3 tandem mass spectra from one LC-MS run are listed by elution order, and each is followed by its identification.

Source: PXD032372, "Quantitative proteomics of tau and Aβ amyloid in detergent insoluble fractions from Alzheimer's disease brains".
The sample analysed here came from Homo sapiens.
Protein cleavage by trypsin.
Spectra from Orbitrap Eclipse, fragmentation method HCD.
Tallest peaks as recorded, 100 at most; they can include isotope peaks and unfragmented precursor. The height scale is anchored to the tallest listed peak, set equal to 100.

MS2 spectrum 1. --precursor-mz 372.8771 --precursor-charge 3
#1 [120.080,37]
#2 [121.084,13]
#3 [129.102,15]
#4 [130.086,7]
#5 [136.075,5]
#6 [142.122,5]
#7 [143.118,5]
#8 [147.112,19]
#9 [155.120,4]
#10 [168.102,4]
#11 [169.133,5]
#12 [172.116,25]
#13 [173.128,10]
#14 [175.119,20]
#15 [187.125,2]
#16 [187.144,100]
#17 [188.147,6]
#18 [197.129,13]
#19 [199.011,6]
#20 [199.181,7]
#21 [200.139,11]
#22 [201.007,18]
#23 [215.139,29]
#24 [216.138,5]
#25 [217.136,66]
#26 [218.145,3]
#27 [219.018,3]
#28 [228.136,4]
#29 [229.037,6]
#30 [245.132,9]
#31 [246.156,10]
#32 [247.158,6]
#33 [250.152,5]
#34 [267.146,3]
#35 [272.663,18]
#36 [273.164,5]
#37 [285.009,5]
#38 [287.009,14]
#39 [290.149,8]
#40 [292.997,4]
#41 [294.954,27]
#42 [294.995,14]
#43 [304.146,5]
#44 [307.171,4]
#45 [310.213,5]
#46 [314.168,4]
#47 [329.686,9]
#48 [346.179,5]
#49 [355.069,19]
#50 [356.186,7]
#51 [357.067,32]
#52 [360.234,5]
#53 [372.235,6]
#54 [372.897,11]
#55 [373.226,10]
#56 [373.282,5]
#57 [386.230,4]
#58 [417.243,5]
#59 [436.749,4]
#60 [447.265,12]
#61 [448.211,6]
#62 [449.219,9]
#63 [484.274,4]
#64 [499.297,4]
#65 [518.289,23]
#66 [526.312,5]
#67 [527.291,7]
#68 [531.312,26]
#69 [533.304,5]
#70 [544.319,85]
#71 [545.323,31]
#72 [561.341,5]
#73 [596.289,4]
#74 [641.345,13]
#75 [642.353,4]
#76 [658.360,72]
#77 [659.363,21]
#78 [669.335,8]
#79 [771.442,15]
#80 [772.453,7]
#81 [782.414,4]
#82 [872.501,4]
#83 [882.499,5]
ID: MLTINPSK(+57.02)R
Probability correct: 0.90
Mass error: -2.4 ppm | Explained intensity: 38% | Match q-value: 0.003 | Source protein: Calcium/calmodulin-dependent protein kinase type II subunit alpha (CAMK2A, Q9UQM7) | Location: 251-259 | Precursor neutral mass: 1115.609 Da | Stretches of unproven order: M1-L2
Annotated peaks: 175.119 y(1), 217.136 a(2), 245.132 b(2), 272.663 y(4)^2+, 273.164 y(4)^2+ 13C, 329.686 y(5)^2+, 346.179 b(3), 360.234 y(2), 386.230 y(6)^2+, 436.749 y(7)^2+, 447.265 y(3), 526.312 y(4)-H2O, 527.291 y(4)-NH3, 544.319 y(4), 545.323 y(4) 13C, 641.345 y(5)-NH3, 642.353 y(5)-NH3 13C, 658.360 y(5), 659.363 y(5) 13C, 771.442 y(6), 772.453 y(6) 13C, 872.501 y(7)

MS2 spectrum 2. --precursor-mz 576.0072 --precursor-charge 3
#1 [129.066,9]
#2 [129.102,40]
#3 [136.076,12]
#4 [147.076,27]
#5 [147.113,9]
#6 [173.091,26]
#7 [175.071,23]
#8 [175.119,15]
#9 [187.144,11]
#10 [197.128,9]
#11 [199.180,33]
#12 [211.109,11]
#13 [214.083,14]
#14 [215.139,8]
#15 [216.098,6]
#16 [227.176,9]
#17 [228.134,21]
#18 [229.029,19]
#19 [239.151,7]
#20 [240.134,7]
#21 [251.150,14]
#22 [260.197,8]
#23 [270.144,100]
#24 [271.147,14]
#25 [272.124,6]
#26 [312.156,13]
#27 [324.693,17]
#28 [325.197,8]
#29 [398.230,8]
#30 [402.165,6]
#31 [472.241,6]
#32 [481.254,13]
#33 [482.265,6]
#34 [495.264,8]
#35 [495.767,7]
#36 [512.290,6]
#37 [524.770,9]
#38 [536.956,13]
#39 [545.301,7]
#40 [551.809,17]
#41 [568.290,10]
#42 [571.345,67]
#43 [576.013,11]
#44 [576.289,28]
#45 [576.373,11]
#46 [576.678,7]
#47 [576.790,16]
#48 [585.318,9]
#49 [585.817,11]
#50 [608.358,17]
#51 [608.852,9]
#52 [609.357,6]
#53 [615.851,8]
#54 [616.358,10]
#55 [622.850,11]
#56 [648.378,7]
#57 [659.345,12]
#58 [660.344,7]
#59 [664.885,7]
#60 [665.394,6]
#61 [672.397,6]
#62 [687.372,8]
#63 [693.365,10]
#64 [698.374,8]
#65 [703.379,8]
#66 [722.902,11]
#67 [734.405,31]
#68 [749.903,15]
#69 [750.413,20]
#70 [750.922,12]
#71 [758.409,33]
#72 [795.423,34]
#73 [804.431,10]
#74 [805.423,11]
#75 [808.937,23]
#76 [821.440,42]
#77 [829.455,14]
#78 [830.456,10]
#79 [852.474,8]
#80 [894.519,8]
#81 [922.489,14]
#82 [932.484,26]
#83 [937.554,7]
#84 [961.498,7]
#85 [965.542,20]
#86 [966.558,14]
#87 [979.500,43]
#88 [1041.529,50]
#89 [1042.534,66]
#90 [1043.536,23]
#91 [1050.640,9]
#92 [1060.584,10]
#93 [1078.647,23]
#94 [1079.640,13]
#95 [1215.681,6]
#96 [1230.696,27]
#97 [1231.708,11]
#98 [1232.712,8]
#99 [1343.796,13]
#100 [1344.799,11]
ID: ILAARPNSAAIHLKPPG
Probability correct: 0.99
Mass error: -3.0 ppm | Explained intensity: 21% | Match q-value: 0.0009 | Source protein: PHD finger protein 24 (PHF24, Q9UPV7) | Location: 384-400 | Precursor neutral mass: 1725.000 Da | Stretches of unproven order: A3-A9, P16-G17
Annotated peaks: 173.091 y(2), 199.180 a(2), 227.176 b(2), 270.144 y(3), 271.147 y(3) 13C, 324.693 y(6)^2+, 325.197 y(6)^2+ 13C, 398.230 y(4), 608.358 b(12)^2+, 648.378 y(6), 664.885 b(13)^2+, 750.413 y(15)^2+, 894.519 b(9), 937.554 a(10), 965.542 b(10), 1050.640 a(11), 1078.647 b(11), 1215.681 b(12)

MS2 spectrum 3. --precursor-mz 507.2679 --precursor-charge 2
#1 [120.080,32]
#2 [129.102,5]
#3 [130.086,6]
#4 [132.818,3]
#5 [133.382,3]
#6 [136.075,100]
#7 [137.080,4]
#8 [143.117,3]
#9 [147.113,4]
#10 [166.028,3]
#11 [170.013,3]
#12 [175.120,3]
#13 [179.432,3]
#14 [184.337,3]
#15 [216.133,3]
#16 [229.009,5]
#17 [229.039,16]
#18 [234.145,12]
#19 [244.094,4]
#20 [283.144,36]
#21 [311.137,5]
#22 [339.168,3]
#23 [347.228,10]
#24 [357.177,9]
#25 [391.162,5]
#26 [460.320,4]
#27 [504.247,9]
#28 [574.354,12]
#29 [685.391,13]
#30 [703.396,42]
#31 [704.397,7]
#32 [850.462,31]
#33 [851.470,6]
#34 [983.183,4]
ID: YFENLLSK
Probability correct: 0.99
Mass error: -1.7 ppm | Explained intensity: 89% | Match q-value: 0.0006 | Source protein: Calcium/calmodulin-dependent protein kinase type II subunit gamma (CAMK2G, Q13555) | Location: 478-485 | Precursor neutral mass: 1012.521 Da | Stretches of unproven order: none
Annotated peaks: 120.080 imm. F, 129.102 y(1)-H2O, 130.086 y(1)-NH3, 136.075 imm. Y, 137.080 imm. Y 13C, 147.113 y(1), 216.133 y(2)-H2O, 234.145 y(2), 244.094 internal EN, 283.144 a(2), 311.137 b(2), 339.168 internal ENL-H2O, 347.228 y(3), 357.177 internal ENL, 391.162 internal FEN, 460.320 y(4), 504.247 internal FENL, 574.354 y(5), 685.391 y(6)-H2O, 703.396 y(6), 704.397 y(6) 13C, 850.462 y(7), 851.470 y(7) 13C